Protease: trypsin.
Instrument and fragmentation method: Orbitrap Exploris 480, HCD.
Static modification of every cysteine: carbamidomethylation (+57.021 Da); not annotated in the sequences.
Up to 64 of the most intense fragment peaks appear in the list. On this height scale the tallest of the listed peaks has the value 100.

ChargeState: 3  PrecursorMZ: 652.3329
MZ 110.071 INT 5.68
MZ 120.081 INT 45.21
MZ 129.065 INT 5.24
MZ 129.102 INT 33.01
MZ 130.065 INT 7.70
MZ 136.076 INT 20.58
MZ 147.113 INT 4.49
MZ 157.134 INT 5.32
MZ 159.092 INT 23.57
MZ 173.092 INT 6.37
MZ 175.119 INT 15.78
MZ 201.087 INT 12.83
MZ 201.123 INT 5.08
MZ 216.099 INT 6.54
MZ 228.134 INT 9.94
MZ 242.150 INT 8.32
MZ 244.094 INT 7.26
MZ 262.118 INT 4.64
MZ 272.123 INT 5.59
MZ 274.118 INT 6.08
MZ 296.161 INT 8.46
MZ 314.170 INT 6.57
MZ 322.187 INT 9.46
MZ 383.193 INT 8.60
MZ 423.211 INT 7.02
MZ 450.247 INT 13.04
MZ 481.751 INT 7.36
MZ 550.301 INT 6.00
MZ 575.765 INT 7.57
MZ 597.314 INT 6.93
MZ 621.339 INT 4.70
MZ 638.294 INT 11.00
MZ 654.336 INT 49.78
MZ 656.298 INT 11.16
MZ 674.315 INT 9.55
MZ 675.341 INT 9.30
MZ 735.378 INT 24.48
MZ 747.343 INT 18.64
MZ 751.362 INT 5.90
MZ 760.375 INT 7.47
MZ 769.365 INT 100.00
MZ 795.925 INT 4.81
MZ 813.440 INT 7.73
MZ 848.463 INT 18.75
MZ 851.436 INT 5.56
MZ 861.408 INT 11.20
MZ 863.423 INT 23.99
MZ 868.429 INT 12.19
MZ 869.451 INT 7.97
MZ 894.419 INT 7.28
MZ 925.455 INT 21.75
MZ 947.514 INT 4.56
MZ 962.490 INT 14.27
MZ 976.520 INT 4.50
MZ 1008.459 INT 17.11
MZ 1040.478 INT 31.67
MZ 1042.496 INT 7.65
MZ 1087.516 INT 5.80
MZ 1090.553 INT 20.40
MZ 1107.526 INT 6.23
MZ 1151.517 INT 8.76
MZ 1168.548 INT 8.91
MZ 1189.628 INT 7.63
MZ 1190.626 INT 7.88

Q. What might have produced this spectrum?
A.
#1 RQPDSYFNVLNAFLDR - confident, 99%

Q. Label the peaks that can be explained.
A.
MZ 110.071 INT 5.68 none
MZ 120.081 INT 45.21 F immonium
MZ 129.065 INT 5.24 none
MZ 129.102 INT 33.01 none
MZ 130.065 INT 7.70 none
MZ 136.076 INT 20.58 Y immonium
MZ 147.113 INT 4.49 none
MZ 157.134 INT 5.32 none
MZ 159.092 INT 23.57 none
MZ 173.092 INT 6.37 none
MZ 175.119 INT 15.78 y1
MZ 201.087 INT 12.83 none
MZ 201.123 INT 5.08 none
MZ 216.099 INT 6.54 none
MZ 228.134 INT 9.94 none
MZ 242.150 INT 8.32 none
MZ 244.094 INT 7.26 none
MZ 262.118 INT 4.64 none
MZ 272.123 INT 5.59 none
MZ 274.118 INT 6.08 none
MZ 296.161 INT 8.46 none
MZ 314.170 INT 6.57 none
MZ 322.187 INT 9.46 none
MZ 383.193 INT 8.60 none
MZ 423.211 INT 7.02 none
MZ 450.247 INT 13.04 none
MZ 481.751 INT 7.36 none
MZ 550.301 INT 6.00 y4
MZ 575.765 INT 7.57 none
MZ 597.314 INT 6.93 none
MZ 621.339 INT 4.70 y5
MZ 638.294 INT 11.00 none
MZ 654.336 INT 49.78 none
MZ 656.298 INT 11.16 none
MZ 674.315 INT 9.55 none
MZ 675.341 INT 9.30 none
MZ 735.378 INT 24.48 y6
MZ 747.343 INT 18.64 b6
MZ 751.362 INT 5.90 none
MZ 760.375 INT 7.47 none
MZ 769.365 INT 100.00 none
MZ 795.925 INT 4.81 none
MZ 813.440 INT 7.73 none
MZ 848.463 INT 18.75 y7
MZ 851.436 INT 5.56 none
MZ 861.408 INT 11.20 none
MZ 863.423 INT 23.99 none
MZ 868.429 INT 12.19 none
MZ 869.451 INT 7.97 none
MZ 894.419 INT 7.28 b7
MZ 925.455 INT 21.75 none
MZ 947.514 INT 4.56 none
MZ 962.490 INT 14.27 none
MZ 976.520 INT 4.50 none
MZ 1008.459 INT 17.11 b8
MZ 1040.478 INT 31.67 none
MZ 1042.496 INT 7.65 none
MZ 1087.516 INT 5.80 none
MZ 1090.553 INT 20.40 none
MZ 1107.526 INT 6.23 b9
MZ 1151.517 INT 8.76 none
MZ 1168.548 INT 8.91 none
MZ 1189.628 INT 7.63 none
MZ 1190.626 INT 7.88 y10-H2O
Likely interfering peptide: EALSSWLQDGVDGFQFR (3+, m/z 652.31): 201.087 is b2 | 314.170 is b3 | 322.187 is y2 | 450.247 is y3 | 597.314 is y4 | 654.336 is y5 | 674.315 is b6 | 769.365 is y6 | 868.429 is y7 | 925.455 is y8 | 1040.478 is y9 | 1087.516 is b10 | 1168.548 is y10